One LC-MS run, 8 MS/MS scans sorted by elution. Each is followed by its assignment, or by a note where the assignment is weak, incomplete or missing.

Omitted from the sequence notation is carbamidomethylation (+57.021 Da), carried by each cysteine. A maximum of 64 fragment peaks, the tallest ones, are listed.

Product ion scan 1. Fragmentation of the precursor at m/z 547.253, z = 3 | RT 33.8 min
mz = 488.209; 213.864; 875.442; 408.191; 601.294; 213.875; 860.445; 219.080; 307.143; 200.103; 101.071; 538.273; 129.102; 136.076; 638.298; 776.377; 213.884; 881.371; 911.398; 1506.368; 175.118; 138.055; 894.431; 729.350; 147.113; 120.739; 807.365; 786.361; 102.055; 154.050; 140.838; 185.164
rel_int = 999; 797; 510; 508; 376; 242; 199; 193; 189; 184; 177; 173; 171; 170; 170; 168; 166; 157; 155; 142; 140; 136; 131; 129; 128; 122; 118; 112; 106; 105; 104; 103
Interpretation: SREDIQGSEMVTCK
Certainty: confident, 99%
Molecular formula: C64H110N20O26S2; Bonds covered: 7 of 13
Fragment annotation:
* 101.071 = immonium Q
* 102.055 = immonium E
* 129.102 = y(1)-H2O+
* 147.113 = y(1)+
* 307.143 = y(2)+
* 408.191 = y(3)+
* 488.209 = b(4)+
* 601.294 = b(5)+
* 638.298 = y(5)+
* 729.350 = b(6)+
* 911.398 = y(8)+

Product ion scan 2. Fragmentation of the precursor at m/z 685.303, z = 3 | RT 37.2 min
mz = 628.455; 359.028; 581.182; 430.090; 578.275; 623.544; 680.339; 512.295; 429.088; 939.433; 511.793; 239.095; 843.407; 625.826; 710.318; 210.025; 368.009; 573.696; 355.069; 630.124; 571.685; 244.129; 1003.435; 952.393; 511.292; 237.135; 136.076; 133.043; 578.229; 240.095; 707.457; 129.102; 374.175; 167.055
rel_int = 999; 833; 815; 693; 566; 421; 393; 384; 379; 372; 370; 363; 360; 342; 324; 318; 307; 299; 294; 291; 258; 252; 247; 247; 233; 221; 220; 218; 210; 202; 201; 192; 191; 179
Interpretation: VHNPCTENVCYSM(+15.99)AVTR
Certainty: fairly confident, 90%
Molecular formula: C83H132N26O29S3; Bonds covered: 5 of 16
Fragment annotation:
* 133.043 = immonium C(cam)
* 136.076 = immonium Y
* 237.135 = b(2)+
* 680.339 = y(6)+
* 843.407 = y(7)+
* 939.433 = y(8)-CH4SO+
* 952.393 = b(8)+
* 1003.435 = y(8)+

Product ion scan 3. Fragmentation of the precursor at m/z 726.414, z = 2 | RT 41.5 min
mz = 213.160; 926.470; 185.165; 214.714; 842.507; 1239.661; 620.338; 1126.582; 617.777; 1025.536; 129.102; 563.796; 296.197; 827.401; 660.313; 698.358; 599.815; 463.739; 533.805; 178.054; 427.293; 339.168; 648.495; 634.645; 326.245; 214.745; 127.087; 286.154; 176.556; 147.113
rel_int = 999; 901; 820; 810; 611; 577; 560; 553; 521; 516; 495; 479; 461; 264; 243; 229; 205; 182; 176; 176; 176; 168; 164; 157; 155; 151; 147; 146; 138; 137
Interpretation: IVITVVEEHERK
Certainty: confident, 99%
Molecular formula: C64H110N18O20; Bonds covered: 7 of 11
Fragment annotation:
* 129.102 = y(1)-H2O+
* 147.113 = y(1)+
* 185.165 = a(2)+
* 213.160 = b(2)+
* 326.245 = b(3)+
* 427.293 = b(4)+
* 463.739 = y(7)++
* 563.796 = y(9)++
* 620.338 = y(10)++
* 698.358 = y(5)+
* 827.401 = y(6)+
* 926.470 = y(7)+
* 1025.536 = y(8)+
* 1126.582 = y(9)+
* 1239.661 = y(10)+

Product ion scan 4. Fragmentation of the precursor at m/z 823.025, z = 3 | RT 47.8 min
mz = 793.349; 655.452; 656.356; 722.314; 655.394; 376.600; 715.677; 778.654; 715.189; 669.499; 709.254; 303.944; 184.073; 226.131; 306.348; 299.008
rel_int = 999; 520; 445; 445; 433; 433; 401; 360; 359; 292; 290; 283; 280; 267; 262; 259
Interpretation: (-17.03)-QQQQM(+15.99)EQEKQELM(+15.99)ASMEEAR
Certainty: tentative, 60%
Fragment annotation:
* 722.314 = y(6)+
* 793.349 = y(7)+

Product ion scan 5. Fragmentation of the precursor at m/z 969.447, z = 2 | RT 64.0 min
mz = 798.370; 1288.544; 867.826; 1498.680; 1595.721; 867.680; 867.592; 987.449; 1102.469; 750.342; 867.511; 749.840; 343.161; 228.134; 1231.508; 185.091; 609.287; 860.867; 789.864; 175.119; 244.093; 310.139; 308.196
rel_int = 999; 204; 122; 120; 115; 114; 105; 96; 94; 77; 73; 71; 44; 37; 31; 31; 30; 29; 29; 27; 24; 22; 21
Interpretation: VQDPPLGEDGSSAFFSER
Certainty: fairly confident, 90%
Molecular formula: C84H124N22O31; Bonds covered: 8 of 17
Fragment annotation:
* 175.119 = y(1)+
* 228.134 = b(2)+
* 244.093 = int. QD
* 308.196 = int. PPL
* 310.139 = int. DPP
* 343.161 = b(3)+
* 609.287 = int. PPLGED
* 749.840 = y(14)++
* 750.342 = y(14)++ M+1
* 789.864 = y(15)-NH3++
* 798.370 = y(15)++
* 987.449 = y(9)+
* 1102.469 = y(10)+
* 1231.508 = y(11)+
* 1288.544 = y(12)+
* 1498.680 = y(14)+
* 1595.721 = y(15)+

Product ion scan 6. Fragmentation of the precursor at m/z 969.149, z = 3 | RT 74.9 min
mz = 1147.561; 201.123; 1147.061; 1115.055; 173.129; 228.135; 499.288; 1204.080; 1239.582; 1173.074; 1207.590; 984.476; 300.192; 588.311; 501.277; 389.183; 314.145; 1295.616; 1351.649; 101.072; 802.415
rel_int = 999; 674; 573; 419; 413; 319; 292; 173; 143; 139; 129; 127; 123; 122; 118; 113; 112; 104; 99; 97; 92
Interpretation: SLVQANPEVAMDSIVHM(+15.99)TQHISPTQR
Certainty: fairly confident, 85%
Other contenders: SLVQANPEVAM(+15.99)DSIVHMTQHISPTQR (doubtful, 5%)
The fragments leave the site open.
Molecular formula: C122H201N37O41S2; Bonds covered: 8 of 25
Fragment annotation under the best match:
* 101.072 = immonium Q
* 173.129 = a(2)+
* 201.123 = b(2)+
* 228.135 = int. VQ
* 300.192 = b(3)+
* 314.145 = int. QAN
* 499.288 = b(5)+
* 501.277 = y(4)+
* 588.311 = y(5)+
* 984.476 = y(17)++
* 1115.055 = y(20)-CH4SO++
* 1147.061 = y(20)++
* 1147.561 = y(20)++ M+1
* 1204.080 = y(21)++
* 1351.649 = y(11)+

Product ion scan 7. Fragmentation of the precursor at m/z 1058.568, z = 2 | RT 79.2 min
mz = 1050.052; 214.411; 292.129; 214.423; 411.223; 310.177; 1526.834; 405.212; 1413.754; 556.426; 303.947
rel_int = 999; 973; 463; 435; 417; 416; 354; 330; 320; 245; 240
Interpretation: QYINAIKDYELQLITYK
Certainty: fairly confident, 90%
Molecular formula: C99H154N22O29; Bonds covered: 6 of 16
Fragment annotation:
* 292.129 = b(2)+
* 310.177 = y(2)+
* 405.212 = b(3)+
* 411.223 = y(3)+
* 1050.052 = precursor-NH3++
* 1413.754 = y(11)+
* 1526.834 = y(12)+

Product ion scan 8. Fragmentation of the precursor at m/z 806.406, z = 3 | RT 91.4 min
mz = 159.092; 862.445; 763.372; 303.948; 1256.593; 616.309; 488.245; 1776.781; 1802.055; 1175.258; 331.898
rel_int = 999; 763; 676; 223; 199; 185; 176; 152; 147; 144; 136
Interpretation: DKDQEIIAVDEWIVFQSPER
Certainty: fairly confident, 90%
Molecular formula: C108H165N27O36; Bonds covered: 5 of 19
Fragment annotation:
* 159.092 = immonium W
* 488.245 = y(4)+
* 616.309 = y(5)+
* 763.372 = y(6)+
* 862.445 = y(7)+
* 1256.593 = b(11)+

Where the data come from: The analysed material came from Mus musculus. The study seeks RNA-binding proteins that prefer m6A-modified RNA, using a biotinylated RNA bait from a known m6A site in the Dlg4 (PSD-95) mRNA 3'-UTR. Lysates of a mouse hippocampal cell line were pulled down with m6A-RNA, unmodified A-RNA or no RNA, and the eluates were compared by proteomics. The sample: strain: mHippoE-2; material: hippocampal cell line lysate; extract: RNA pulldown, streptavidin-agarose, biotin elution. The protein sample was treated with trypsin for digestion. MS/MS acquired on Q Exactive HF.